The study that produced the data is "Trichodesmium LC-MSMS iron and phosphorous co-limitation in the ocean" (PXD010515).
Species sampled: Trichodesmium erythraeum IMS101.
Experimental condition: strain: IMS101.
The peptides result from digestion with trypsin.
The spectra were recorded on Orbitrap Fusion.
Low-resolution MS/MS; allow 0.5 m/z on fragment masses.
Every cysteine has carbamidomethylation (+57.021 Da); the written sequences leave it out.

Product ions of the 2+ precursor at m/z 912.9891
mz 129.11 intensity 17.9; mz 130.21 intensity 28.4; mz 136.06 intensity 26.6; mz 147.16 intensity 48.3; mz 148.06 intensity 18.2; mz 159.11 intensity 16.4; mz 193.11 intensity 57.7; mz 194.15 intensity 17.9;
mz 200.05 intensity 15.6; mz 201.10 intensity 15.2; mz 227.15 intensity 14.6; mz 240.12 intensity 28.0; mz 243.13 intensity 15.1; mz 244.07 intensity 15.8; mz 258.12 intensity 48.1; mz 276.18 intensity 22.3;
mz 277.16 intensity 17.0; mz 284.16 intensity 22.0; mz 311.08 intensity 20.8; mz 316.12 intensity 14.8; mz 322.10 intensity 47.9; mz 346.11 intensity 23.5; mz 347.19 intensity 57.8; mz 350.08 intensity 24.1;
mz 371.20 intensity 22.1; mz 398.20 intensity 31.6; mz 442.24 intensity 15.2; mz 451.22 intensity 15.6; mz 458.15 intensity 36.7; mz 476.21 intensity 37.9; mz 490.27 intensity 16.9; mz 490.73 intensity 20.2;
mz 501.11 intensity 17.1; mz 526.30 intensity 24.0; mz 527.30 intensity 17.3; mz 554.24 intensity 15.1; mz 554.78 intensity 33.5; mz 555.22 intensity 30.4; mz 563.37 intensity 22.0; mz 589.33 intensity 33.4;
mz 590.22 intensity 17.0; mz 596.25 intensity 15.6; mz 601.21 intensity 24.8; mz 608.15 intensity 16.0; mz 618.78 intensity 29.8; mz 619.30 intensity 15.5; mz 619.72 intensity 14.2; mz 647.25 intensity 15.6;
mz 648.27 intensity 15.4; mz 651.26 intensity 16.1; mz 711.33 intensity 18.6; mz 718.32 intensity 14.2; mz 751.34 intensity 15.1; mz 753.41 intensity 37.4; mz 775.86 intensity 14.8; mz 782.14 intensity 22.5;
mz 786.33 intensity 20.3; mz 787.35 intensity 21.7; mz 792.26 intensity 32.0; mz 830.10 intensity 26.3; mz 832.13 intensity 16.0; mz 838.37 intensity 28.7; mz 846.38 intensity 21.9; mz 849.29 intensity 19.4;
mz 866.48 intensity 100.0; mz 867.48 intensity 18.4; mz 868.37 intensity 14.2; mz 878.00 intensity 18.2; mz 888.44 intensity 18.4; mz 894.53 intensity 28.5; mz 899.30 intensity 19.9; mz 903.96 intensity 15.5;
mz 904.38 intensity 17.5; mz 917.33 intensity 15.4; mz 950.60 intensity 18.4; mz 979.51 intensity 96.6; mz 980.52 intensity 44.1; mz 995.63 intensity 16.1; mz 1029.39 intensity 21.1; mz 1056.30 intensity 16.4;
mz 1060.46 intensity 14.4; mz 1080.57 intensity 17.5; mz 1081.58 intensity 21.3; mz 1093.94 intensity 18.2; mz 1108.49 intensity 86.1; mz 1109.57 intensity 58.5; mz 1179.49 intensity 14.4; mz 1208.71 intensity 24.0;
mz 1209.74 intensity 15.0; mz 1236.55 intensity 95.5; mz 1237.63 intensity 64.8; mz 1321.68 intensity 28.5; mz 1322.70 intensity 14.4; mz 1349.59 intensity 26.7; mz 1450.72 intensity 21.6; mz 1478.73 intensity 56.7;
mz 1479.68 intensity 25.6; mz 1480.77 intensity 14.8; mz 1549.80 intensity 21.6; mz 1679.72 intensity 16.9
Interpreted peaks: 129.11 b2 or y1-H2O, 147.16 y1, 258.12 y2-H2O, 276.18 y2, 347.19 y3, 398.20 b4, 458.15 y4-H2O, 476.21 y4, 554.78 b10 2+, 589.33 y5, 590.22 y5 M+1, 596.25 a6, 753.41 b7, 792.26 y13 2+, 846.38 y7, 866.48 b8, 867.48 b8 M+1, 903.96 precursor-H2O 2+, 979.51 b9, 980.52 b9 M+1, 1080.57 a10, 1108.49 b10, 1109.57 b10 M+1, 1236.55 b11, 1237.63 b11 M+1, 1321.68 a12, 1349.59 b12, 1450.72 a13, 1478.73 b13, 1479.68 b13 M+1, 1549.80 b14
Interpretation: AGLRPEEILEQIEAEK
Chance of being right: 99%
Modifications: none
Chemical formula: C79H133N21O28
Calculated mass: 1823.9629 Da
Explained intensity: 48%
Bond coverage: 11 of 15
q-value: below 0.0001
Taxon: Trichodesmium erythraeum
Residues whose order the peaks leave open: A1-L3, P5-E7